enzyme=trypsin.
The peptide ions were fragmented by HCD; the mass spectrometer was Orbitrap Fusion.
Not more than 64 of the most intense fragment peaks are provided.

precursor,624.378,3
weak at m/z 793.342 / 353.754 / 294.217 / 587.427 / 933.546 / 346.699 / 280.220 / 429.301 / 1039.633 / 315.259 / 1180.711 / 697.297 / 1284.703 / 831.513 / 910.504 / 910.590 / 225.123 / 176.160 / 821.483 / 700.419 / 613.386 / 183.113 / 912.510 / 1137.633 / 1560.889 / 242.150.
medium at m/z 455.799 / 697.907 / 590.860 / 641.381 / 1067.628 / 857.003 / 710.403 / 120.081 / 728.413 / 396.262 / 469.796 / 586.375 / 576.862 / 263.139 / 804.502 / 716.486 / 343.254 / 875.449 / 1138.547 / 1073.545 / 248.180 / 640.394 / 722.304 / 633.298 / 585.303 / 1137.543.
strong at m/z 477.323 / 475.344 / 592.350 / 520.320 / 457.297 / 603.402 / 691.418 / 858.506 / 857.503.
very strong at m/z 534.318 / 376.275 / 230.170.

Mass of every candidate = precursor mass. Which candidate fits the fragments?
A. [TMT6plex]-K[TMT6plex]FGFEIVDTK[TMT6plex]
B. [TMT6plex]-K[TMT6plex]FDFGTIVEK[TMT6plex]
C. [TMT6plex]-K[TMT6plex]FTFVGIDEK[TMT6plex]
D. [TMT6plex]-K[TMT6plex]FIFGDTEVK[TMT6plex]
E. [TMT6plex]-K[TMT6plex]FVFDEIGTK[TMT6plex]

The answer is A.

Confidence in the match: near certain
Annotated peaks:
376.275	y1
477.323	y2
592.350	y3
691.418	y4
804.502	y5
933.546	y6
1137.633	y8
1284.703	y9
587.427	b1
294.217	b1++
396.262	b3++
469.796	b4++
1067.628	b5
534.318	b5++
1180.711	b6
590.860	b6++
640.394	b7++
697.907	b8++
716.486	b2-H2O
1039.633	a5
120.081	immonium F
230.170	whole tag